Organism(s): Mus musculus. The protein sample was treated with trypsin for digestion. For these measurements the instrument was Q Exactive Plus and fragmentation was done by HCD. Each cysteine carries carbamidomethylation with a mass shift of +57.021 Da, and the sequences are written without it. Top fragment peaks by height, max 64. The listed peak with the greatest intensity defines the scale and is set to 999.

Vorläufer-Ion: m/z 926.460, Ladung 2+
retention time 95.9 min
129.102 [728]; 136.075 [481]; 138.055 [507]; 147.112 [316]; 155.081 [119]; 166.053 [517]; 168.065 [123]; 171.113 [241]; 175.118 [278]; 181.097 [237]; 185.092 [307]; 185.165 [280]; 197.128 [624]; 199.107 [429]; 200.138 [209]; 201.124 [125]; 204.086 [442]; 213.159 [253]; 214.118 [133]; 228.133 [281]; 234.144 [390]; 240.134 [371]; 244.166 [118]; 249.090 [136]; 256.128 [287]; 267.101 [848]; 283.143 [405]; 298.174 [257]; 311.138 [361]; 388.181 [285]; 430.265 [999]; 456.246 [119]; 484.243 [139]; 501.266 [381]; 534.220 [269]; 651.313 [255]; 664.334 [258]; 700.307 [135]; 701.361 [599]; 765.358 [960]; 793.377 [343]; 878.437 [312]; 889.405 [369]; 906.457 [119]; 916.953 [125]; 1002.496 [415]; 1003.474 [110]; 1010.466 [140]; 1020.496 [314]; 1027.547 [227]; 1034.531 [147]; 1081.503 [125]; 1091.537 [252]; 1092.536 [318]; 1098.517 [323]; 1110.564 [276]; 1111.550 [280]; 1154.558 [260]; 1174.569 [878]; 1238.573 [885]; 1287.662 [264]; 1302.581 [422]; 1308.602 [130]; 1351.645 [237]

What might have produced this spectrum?
SSVNLLM(+15.99)ANLESM(+15.99)PVSK - 99%

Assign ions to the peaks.
  129.102 y1-H2O
  147.112 y1
  234.144 y2
  256.128 b3-H2O
  388.181 b4
  430.265 y4
  484.243 b5-NH3
  501.266 b5
  664.334 y6
  793.377 y7
  906.457 y8
  1002.496 y9-H2O
  1003.474 y9-NH3
  1020.496 y9
  1091.537 y10
  1092.536 y10+i
  1174.569 y11-CH4SO
  1238.573 y11
  1287.662 y12-CH4SO
  1351.645 y12
Probable second peptide in the scan: YFLQGM(+15.99)GYIPSASM(+15.99)TR/2 at m/z 927.43, with y1 175.118, b2 311.138, y7 765.358, y8 878.437, y10 1098.517, y12 1302.581